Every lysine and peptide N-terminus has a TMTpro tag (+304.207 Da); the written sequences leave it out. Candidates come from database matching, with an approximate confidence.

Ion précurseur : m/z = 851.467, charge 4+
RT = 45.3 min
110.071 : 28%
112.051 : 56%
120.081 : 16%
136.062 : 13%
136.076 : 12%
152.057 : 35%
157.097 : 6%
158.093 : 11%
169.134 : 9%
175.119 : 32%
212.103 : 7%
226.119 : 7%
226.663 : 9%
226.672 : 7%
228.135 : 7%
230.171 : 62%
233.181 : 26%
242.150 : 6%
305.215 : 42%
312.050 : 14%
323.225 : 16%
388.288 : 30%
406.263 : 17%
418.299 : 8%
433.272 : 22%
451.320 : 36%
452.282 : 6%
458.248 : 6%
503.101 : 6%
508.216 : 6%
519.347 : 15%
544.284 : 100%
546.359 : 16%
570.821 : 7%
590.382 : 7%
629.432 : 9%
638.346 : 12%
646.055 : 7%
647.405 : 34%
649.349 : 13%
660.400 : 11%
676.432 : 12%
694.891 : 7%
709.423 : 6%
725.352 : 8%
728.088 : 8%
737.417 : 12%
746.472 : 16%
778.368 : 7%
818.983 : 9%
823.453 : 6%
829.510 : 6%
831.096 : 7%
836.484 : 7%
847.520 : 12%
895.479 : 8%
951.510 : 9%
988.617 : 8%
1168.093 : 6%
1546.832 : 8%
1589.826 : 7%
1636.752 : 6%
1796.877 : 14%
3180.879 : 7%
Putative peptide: TLQVTMPVKPTNDNDEFEKQR (high, 90%)
Formula: C130[13C]21H247N33[15N]6O46S
Explained intensity: 23%
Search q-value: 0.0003
Protein match: Tudor domain-containing protein 3 (TDRD3, Q9H7E2)
Location: 114-134
Organism: Homo sapiens
Measured neutral mass: 3401.839 Da
Residues whose order the peaks leave open: M6-K9, P10-D15, E16-Q20
Assignments:
305.215 cleaved tag
647.405 b3
175.119 y1
406.263 b1
746.472 b4
120.081 imm F
519.347 b2
1796.877 y12
847.520 b5
158.093 y1-NH3
570.821 y6++
829.510 b5-H2O

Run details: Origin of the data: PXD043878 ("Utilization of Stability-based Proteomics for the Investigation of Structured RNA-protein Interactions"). Taxon: Homo sapiens. The sample: strain: LNCaP; material: nuclear lysate. The digesting enzyme was trypsin. These are HCD spectra acquired on Orbitrap Exploris 480.